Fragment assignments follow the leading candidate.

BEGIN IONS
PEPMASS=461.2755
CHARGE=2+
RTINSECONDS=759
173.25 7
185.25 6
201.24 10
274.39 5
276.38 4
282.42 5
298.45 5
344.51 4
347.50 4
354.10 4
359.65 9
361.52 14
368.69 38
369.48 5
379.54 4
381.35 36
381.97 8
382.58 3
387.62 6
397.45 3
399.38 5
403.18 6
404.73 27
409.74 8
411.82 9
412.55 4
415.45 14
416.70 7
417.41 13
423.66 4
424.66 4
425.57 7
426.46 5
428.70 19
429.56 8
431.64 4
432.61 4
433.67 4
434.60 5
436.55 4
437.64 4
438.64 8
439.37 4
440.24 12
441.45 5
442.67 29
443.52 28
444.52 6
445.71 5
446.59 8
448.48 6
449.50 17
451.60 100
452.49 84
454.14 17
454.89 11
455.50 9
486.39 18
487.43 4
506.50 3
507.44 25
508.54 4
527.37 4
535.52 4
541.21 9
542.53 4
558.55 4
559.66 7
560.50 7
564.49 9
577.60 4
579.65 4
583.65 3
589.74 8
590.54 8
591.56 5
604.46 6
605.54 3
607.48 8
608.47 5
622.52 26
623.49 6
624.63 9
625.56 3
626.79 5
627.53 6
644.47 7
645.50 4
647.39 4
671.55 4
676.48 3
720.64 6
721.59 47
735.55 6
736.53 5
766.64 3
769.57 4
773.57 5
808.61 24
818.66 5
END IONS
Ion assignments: {"507.44": "y4", "622.52": "y5", "721.59": "y6", "361.52": "y6(2+)", "808.61": "y7", "201.24": "b2", "415.45": "b4", "769.57": "b7", "604.46": "y5-18", "173.25": "a2", "508.54": "y4 isotope", "623.49": "y5 isotope"}
Likeliest peptide: LSVDYGK(+6.02)K(+6.02)
Reliability: high
Mods: a heavy SILAC label on K7 and a heavy SILAC label on K8 | Bonds covered: 5 of 7 | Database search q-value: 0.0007 | Order not shown by the fragments: Y5-K7

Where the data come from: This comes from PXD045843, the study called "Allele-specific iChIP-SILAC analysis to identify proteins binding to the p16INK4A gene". organism=Homo sapiens. Sample details: strain: HCT116; material: cells; treatment: anti-FLAG immunoprecipitation (iChIP of p16INK4A locus). Digest: trypsin. Instrument: LTQ Orbitrap Velos (fragmentation by CID). Fragment masses are of low resolution, good to about 0.5 m/z.